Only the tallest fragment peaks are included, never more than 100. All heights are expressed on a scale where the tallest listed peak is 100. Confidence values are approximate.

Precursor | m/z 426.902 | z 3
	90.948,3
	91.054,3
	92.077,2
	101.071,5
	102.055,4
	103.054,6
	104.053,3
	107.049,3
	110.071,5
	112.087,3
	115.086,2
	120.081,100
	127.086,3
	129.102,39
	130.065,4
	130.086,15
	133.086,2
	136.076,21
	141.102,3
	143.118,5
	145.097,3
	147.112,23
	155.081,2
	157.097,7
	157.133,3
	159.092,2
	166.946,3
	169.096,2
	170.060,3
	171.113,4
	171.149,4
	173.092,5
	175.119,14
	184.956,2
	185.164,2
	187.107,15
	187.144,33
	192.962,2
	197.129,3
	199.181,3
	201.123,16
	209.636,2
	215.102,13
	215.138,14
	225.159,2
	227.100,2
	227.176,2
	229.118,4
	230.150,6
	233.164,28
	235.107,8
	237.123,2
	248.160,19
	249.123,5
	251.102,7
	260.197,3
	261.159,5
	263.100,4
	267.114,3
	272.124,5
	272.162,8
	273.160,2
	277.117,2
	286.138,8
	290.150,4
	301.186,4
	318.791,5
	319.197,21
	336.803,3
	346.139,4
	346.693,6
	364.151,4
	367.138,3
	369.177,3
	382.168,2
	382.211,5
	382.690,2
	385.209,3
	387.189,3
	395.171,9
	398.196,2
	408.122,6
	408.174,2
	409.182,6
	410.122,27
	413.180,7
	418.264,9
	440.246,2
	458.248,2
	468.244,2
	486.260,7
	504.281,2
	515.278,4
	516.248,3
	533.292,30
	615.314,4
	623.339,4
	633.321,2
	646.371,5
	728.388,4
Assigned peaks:
ion	m/z
y(1)	147.112
y(2)	248.160
y(3)	319.197
y(4)	418.264
y(4)(2+)	209.636
y(5)	533.292
y(6)	646.371
b(2)	215.138
b(3)	272.162
b(5)	486.260
b(6)	633.321
y(1)-H2O	129.102
y(1)-NH3	130.086
y(2)-H2O	230.150
y(3)-H2O	301.186
y(4)-NH3(2+)	201.123
y(5)-H2O	515.278
b(2)-H2O	197.129
b(5)-H2O	468.244
b(6)-H2O	615.314
b(7)-H2O	728.388
a(2)	187.144
internal-LG-CO	143.118
internal-AT-CO	145.097
internal-AT-H2O	155.081
internal-GV	157.097
internal-LG	171.113
internal-AT	173.092
internal-VD-CO	187.107
internal-VD	215.102
internal-ID	229.118
internal-FI-CO	233.164
internal-DF-CO	235.107
internal-FI	261.159
internal-DF	263.100
internal-GVD	272.124
internal-DVA	286.138
internal-LGVD	385.209
internal-DVAT	387.189
imm. F	120.081
Leading candidate: TLGVDFIDVATK, near certain, 99%
Modifications: none
Calculated mass: 1277.6867 Da
Matched intensity: 66%
Cleavages seen: 9 of 11
Protein match: Carbamoyl-phosphate synthase [ammonia], mitochondrial (Cps1, Q8C196)
Residues: 1270-1281
Precursor neutral mass: 1277.684 Da
Stretches of unproven order: T1-L2, V4-D5

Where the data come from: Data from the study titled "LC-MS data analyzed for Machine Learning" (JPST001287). The sample was sourced from Mus musculus. Conditions of this sample: strain: C57BL/6; material: liver; health: healthy adult male; extract: tryptic and Lys-C peptides. For digestion, trypsin was used. What were the spectra measured on? Q Exactive.